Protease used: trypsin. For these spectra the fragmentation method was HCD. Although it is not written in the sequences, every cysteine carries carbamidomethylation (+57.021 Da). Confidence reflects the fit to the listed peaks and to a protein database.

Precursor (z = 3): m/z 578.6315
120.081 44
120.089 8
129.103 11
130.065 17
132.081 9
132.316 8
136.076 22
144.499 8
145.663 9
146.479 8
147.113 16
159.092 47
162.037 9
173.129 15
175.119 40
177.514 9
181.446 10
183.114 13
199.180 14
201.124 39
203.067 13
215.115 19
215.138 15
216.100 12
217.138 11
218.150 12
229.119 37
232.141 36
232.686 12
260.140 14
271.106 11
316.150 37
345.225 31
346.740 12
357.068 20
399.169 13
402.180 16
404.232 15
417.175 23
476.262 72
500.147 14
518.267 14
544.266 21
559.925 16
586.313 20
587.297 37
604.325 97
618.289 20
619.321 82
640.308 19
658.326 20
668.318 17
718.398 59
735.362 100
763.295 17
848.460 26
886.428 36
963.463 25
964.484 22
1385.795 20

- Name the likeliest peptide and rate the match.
  WTELGALDIMQMLGR (confidence 0.99)

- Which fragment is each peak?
  159.09 imm. W | 175.12 y1 | 201.12 internal-LD-CO | 215.12 y2-NH3 | 229.12 internal-LD | 232.14 y2 | 260.14 a2 | 345.23 y3 | 399.17 b3-H2O | 417.18 b3 | 476.26 y4 | 587.30 y5-NH3 | 604.33 y5 | 640.31 b6-H2O | 658.33 b6 | 735.36 y6 | 848.46 y7 | 886.43 b8 | 963.46 y8

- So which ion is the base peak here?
  Ion y6 is the peak at m/z 735.362: the last 6 residues (MQMLGR), charge 1+.

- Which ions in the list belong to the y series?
  y1, y2, y3, y4, y5, y6, y7 and y8.